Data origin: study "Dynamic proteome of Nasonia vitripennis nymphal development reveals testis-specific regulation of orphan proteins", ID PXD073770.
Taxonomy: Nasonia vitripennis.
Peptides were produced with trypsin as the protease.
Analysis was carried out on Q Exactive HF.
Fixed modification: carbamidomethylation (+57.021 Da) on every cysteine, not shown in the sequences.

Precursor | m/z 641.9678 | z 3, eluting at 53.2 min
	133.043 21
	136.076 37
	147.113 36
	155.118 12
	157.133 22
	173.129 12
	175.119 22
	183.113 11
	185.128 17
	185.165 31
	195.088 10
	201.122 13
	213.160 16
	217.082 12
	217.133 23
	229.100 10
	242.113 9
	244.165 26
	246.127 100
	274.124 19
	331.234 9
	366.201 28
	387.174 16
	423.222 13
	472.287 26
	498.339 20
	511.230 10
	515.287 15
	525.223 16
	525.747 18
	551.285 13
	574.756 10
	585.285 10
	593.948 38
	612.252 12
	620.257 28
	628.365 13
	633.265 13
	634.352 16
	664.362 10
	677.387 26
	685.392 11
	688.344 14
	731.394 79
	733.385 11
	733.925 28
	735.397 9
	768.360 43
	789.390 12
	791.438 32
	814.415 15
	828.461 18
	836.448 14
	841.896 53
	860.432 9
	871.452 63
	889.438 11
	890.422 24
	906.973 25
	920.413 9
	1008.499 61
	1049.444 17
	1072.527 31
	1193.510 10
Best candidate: SGPFCRPDFEPSSEALK - 99%
Mods: only the fixed ones; Molecular formula: C84H126N22O28S; Explained intensity: 27%; Bond coverage: 8 of 16; Species: Nasonia vitripennis
Identified fragments: 133.043 [imm. C(cam)] | 147.113 [y1] | 242.113 [b3] | 331.234 [y3] | 366.201 [y7++] | 585.285 [int(PSSEAL)] | 593.948 [y15+++] | 688.344 [y12++] | 731.394 [y7] | 768.360 [y13++] | 841.896 [y14++] | 860.432 [y8] | 890.422 [y15++] | 1193.510 [b10]
Likely interfering peptide: CLGDTAIQFEK (2+, m/z 641.31): 274.124 [b2] | 423.222 [y3] | 551.285 [y4] | 664.362 [y5] | 836.448 [y7] | 1008.499 [y9]